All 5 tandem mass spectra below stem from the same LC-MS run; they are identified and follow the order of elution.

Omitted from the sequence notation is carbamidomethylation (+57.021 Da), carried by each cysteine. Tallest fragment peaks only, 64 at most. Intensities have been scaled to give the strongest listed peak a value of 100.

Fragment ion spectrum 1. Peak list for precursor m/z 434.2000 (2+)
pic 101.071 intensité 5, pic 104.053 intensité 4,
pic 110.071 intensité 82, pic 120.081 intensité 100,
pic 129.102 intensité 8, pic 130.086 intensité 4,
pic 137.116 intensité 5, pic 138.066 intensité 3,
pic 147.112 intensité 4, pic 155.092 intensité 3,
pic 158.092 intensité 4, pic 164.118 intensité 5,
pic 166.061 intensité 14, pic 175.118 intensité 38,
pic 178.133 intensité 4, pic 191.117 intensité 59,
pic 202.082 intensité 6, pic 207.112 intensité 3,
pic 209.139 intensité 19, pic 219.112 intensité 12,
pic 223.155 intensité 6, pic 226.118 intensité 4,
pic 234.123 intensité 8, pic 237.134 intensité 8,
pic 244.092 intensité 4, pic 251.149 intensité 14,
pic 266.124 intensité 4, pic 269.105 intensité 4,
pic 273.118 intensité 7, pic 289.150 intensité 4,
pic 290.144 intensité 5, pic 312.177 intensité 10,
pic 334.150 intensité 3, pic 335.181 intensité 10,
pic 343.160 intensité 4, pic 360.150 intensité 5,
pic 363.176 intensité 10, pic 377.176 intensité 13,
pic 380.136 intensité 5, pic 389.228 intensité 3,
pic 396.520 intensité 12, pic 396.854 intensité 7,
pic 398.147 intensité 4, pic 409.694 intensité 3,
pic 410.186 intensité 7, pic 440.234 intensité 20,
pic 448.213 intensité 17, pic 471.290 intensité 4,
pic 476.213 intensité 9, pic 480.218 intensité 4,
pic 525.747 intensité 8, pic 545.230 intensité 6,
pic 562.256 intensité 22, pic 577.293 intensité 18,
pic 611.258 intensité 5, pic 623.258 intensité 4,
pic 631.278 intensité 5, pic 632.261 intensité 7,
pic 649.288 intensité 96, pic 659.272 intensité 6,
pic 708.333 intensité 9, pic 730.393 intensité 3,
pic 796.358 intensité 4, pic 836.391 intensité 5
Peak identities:
m/z 175.118: y1
m/z 290.144: y2
m/z 377.176: y3
m/z 448.213: y4
m/z 562.256: y5
m/z 649.288: y6
m/z 796.358: y7
m/z 219.112: b2
m/z 158.092: y1-NH3
m/z 273.118: y2-NH3
m/z 360.150: y3-NH3
m/z 545.230: y5-NH3
m/z 631.278: y6-H2O
m/z 632.261: y6-NH3
m/z 191.117: a2
m/z 202.082: int SN
m/z 120.081: F immonium
Candidate peptides:
- AFSNASDR - very high, 99%
Chemical formula: C35H54N12O14; Mass error: -3.2 ppm; Matched intensity: 51%

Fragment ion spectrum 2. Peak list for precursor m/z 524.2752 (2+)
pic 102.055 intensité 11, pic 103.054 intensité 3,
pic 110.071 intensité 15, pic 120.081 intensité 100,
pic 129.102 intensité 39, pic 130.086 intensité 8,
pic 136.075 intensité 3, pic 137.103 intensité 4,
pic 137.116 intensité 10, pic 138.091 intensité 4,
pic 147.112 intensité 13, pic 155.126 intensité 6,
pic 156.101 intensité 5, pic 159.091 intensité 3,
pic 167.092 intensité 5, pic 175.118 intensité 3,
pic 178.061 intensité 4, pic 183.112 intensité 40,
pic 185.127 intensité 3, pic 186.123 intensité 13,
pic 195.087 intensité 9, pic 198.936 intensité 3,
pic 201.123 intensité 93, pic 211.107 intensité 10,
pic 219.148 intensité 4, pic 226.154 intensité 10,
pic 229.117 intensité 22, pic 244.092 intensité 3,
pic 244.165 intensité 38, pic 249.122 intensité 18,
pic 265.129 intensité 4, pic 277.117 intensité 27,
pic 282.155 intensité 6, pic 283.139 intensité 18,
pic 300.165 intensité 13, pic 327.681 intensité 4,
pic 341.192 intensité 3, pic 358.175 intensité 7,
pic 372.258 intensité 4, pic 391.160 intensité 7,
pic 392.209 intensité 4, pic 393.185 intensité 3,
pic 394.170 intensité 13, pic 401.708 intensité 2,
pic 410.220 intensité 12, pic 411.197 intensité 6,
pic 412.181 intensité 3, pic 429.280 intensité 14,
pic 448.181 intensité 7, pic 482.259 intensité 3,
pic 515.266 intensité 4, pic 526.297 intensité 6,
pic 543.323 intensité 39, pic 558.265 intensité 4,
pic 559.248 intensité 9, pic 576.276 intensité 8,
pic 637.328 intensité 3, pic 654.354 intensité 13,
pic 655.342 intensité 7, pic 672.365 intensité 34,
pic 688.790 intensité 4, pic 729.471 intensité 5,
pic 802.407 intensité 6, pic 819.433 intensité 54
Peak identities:
m/z 147.112: y1
m/z 244.165: y2
m/z 372.258: y3
m/z 429.280: y4
m/z 543.323: y5
m/z 672.365: y6
m/z 819.433: y7
m/z 410.220: y7(2+)
m/z 229.117: b2
m/z 129.102: y1-H2O
m/z 130.086: y1-NH3
m/z 226.154: y2-H2O
m/z 526.297: y5-NH3
m/z 654.354: y6-H2O
m/z 655.342: y6-NH3
m/z 327.681: y6-H2O(2+)
m/z 802.407: y7-NH3
m/z 401.708: y7-NH3(2+)
m/z 211.107: b2-H2O
m/z 358.175: b3-H2O
m/z 102.055: a1
m/z 201.123: a2
m/z 515.266: prec-H2O(2+)
m/z 186.123: int GK
m/z 244.092: int EN
m/z 249.122: int FE-CO
m/z 277.117: int FE
m/z 300.165: int NGK
m/z 391.160: int FEN
m/z 448.181: int FENG
m/z 120.081: F immonium
Candidate peptides:
- EVFENGKPK - very high, 99%
Chemical formula: C47H74N12O15; Mass error: -3.6 ppm; Matched intensity: 75%; Source protein: Serine/threonine-protein phosphatase 2B catalytic subunit gamma isoform (PPP3CC, P48454)

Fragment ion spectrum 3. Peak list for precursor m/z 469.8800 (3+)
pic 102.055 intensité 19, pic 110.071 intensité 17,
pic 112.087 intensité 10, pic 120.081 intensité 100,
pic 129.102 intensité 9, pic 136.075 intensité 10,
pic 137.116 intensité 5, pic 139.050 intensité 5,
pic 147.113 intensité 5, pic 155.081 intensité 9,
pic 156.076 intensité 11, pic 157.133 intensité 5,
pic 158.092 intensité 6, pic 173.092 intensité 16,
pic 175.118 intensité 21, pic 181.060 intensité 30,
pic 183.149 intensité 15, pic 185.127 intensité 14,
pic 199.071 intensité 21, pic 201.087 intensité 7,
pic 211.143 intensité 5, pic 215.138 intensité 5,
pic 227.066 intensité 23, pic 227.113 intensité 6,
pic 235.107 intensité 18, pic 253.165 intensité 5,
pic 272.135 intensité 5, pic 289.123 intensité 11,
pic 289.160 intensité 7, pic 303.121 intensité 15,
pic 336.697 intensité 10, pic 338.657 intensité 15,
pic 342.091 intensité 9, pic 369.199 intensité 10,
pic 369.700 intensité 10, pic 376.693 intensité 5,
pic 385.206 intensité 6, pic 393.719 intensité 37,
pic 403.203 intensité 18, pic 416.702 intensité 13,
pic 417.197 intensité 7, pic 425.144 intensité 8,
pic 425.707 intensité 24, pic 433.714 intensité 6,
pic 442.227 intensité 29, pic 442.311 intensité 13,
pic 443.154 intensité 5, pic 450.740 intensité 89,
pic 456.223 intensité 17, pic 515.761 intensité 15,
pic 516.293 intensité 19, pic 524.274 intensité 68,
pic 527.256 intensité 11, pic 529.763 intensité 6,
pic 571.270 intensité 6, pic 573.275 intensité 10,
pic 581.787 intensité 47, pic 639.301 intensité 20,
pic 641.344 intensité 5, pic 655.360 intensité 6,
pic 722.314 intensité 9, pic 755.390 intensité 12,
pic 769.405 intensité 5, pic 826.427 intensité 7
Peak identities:
m/z 175.118: y1
m/z 289.160: y2
m/z 403.203: y3
m/z 336.697: y5(2+)
m/z 393.719: y6(2+)
m/z 450.740: y7(2+)
m/z 524.274: y8(2+)
m/z 581.787: y9(2+)
m/z 639.301: y10(2+)
m/z 158.092: y1-NH3
m/z 272.135: y2-NH3
m/z 655.360: y5-NH3
m/z 769.405: y6-NH3
m/z 385.206: y6-NH3(2+)
m/z 442.227: y7-NH3(2+)
m/z 515.761: y8-NH3(2+)
m/z 573.275: y9-NH3(2+)
m/z 227.066: b2-H2O
m/z 342.091: b3-H2O
m/z 102.055: a1
m/z 112.087: R-NH3 immonium
m/z 120.081: F immonium
Candidate peptides:
- EDDFNNRLNNR at M+1 - high, 90%
Chemical formula: C56H87N21O22; Matched intensity: 55%; Source protein: Mitochondrial disaggregase (CLPB, Q9H078)

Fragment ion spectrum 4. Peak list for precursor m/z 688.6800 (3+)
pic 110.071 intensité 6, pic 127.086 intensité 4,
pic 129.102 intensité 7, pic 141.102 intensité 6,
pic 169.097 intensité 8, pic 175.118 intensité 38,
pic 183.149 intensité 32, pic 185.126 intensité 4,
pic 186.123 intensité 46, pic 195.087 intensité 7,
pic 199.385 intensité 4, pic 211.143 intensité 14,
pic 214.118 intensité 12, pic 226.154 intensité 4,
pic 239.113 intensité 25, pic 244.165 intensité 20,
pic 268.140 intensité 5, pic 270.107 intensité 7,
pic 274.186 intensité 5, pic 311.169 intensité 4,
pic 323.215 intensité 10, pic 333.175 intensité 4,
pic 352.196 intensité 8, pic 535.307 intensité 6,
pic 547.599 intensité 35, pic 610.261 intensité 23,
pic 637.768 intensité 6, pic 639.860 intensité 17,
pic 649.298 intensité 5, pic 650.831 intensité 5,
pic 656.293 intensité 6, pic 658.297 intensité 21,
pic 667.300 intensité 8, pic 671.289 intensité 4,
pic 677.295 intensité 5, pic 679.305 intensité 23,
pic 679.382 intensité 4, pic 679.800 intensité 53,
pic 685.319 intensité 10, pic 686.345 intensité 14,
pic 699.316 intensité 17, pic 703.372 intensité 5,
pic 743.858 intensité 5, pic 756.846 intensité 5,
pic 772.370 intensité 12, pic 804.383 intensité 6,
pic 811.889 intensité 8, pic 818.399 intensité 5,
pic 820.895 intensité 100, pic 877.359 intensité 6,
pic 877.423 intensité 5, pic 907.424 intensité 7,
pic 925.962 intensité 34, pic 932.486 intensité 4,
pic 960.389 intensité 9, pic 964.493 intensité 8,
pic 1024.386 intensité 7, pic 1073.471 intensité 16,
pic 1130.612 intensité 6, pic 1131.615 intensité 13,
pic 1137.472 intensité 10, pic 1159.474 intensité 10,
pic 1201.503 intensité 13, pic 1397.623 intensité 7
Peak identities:
m/z 244.165: y2
m/z 964.493: y9
m/z 650.831: y13(2+)
m/z 686.345: y14(2+)
m/z 743.858: y15(2+)
m/z 772.370: y16(2+)
m/z 820.895: y17(2+)
m/z 925.962: y19(2+)
m/z 214.118: b2
m/z 311.169: b3
m/z 129.102: y1-H2O
m/z 226.154: y2-H2O
m/z 811.889: y17-H2O(2+)
m/z 818.399: b9-NH3
m/z 186.123: a2
m/z 270.107: int PGD
m/z 110.071: H immonium
Candidate peptides:
- NVPLPGDAAAGHPDRASGHPK - high, 90%
Chemical formula: C88H138N30O28; Mass error: -5.6 ppm; Matched intensity: 35%; Source protein: Melatonin-related receptor (GPR50, Q13585)

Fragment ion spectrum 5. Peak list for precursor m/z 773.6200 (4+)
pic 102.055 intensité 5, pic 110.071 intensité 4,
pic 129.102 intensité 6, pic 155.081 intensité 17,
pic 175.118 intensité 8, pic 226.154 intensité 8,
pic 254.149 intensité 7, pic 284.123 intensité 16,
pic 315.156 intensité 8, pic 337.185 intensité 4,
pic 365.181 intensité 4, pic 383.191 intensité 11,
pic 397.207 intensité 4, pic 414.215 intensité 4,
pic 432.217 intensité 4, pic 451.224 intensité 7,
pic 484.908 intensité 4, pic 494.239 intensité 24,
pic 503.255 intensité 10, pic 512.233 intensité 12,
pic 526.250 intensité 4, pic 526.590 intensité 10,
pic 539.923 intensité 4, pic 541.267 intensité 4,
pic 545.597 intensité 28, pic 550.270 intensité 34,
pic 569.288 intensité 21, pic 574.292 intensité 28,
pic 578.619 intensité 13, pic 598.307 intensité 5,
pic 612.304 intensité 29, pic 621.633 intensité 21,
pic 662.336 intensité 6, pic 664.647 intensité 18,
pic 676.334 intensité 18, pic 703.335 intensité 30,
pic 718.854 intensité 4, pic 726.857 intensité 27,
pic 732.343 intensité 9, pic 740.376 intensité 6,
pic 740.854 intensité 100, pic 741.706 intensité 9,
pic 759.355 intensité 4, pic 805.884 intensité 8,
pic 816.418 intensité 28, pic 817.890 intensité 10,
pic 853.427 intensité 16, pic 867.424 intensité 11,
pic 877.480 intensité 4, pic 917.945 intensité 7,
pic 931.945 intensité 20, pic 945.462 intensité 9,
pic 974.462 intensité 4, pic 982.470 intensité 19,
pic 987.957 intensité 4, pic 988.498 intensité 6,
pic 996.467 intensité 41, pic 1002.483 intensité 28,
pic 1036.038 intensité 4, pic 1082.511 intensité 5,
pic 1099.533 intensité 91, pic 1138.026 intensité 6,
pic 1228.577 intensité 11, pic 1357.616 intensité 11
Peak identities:
m/z 175.118: y1
m/z 432.217: y3
m/z 503.255: y4
m/z 574.292: y5
m/z 703.335: y6
m/z 816.418: y7
m/z 945.462: y8
m/z 1002.483: y9
m/z 1099.533: y10
m/z 550.270: y10(2+)
m/z 1228.577: y11
m/z 1357.616: y12
m/z 805.884: y15(2+)
m/z 612.304: b11(2+)
m/z 676.334: b12(2+)
m/z 451.224: b12(3+)
m/z 740.854: b13(2+)
m/z 494.239: b13(3+)
m/z 526.590: b14(3+)
m/z 817.890: b15(2+)
m/z 545.597: b15(3+)
m/z 867.424: b16(2+)
m/z 578.619: b16(3+)
m/z 931.945: b17(2+)
m/z 621.633: b17(3+)
m/z 996.467: b18(2+)
m/z 664.647: b18(3+)
m/z 1138.026: b21(2+)
m/z 1082.511: y10-NH3
m/z 541.267: y10-H2O(2+)
m/z 732.343: b13-NH3(2+)
m/z 987.957: b18-NH3(2+)
m/z 155.081: int PG
m/z 254.149: int PGV
m/z 284.123: int EPG
m/z 383.191: int EPGV
m/z 397.207: int PGEL
m/z 512.233: int PGVEE
m/z 526.250: int PGELE
m/z 102.055: E immonium
m/z 110.071: H immonium
Candidate peptides:
- RGSTRPLCTGHQEPGVEEPGELEAAQER at M+1 - high, 90%
Chemical formula: C126H204N42O47S; Matched intensity: 81%; Source protein: Leukocyte receptor cluster member 9 (LENG9, Q96B70)

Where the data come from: Sample origin: Homo sapiens. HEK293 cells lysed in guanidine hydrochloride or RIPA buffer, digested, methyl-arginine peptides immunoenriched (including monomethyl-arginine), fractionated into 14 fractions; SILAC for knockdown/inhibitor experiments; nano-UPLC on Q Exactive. Recorded for this sample: strain: HEK293; material: cells; extract: total proteome; method: SILAC labelling; fraction: 09. Proteolysis: trypsin. Peptides were fragmented with HCD.